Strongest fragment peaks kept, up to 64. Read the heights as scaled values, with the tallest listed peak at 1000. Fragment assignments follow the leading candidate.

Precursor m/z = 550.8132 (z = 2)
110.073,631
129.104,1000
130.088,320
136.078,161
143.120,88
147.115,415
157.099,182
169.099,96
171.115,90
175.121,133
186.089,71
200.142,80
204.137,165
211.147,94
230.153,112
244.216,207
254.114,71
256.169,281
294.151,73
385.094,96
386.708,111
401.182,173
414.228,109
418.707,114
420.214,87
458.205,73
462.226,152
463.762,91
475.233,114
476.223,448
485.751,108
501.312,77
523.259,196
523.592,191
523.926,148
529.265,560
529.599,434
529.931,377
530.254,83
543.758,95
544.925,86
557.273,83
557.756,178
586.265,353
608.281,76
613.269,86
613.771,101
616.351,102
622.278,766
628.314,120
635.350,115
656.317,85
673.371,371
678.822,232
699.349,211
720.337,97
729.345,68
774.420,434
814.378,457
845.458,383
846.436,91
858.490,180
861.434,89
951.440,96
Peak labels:
175.121 y1
616.351 y6
673.371 y7
774.420 y8
845.458 y9
157.099 b2
256.169 b3
414.228 y9-18^2+
463.762 y10-18^2+
129.104 a2
Candidate: GVVATGGGVVER [0.99]
PTMs: none; Molecular formula: C46H81N15O16; Monoisotopic mass: 1099.5986 Da; Matched intensity: 24%; Bond coverage: 6 of 11; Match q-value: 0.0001; Observed mass: 1099.612 Da; Order not shown by the fragments: G1-V2, G7-E11

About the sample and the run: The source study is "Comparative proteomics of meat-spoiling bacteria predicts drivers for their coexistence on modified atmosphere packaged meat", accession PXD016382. The protease used was trypsin. Instrument: Q Exactive HF-X, HCD.